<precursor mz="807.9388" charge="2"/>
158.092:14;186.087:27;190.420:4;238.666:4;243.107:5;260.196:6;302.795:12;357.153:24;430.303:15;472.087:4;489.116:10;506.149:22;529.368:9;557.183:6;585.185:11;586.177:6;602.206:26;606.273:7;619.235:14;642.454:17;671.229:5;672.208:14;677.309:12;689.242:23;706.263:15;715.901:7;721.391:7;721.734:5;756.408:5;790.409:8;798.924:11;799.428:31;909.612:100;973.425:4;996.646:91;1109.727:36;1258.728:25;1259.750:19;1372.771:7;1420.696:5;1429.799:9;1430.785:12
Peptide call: NAGNC[+45.9877]LSPAVIVGLLK
Assignment confidence: 99%
Not ruled out: none
Modifications: methylthio (MMTS) blocking on C5
Mass error: -0.2 ppm
Intensity explained: 78%
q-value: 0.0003
Protein match: D-3-phosphoglycerate dehydrogenase (PHGDH, O43175)
Assigned peaks: [(909.61, "y9"), (996.65, "y10"), (1109.73, "y11"), (799.43, "precursor-NH3^2"), (186.09, "b2"), (602.21, "b6-NH3"), (1258.73, "y12"), (357.15, "b4"), (689.24, "b7-NH3"), (506.15, "b5"), (642.45, "y6"), (706.26, "b7"), (430.30, "y4"), (619.24, "b6"), (158.09, "a2"), (798.92, "precursor-H2O^2"), (489.12, "b5-NH3"), (529.37, "y5"), (1429.80, "y14"), (1372.77, "y13"), (260.20, "y2"), (243.11, "b3"), (973.43, "b10")]

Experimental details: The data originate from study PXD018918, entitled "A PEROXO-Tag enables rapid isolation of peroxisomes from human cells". Organism: Homo sapiens. The sample: strain: HEK293T; material: whole-cell lysate; extract: none (whole-cell digest); pool: Control-PEROXO and HA-PEROXO cells combined, high pH fractionated. The proteins had been digested by trypsin. MS instrument: Q Exactive HF-X.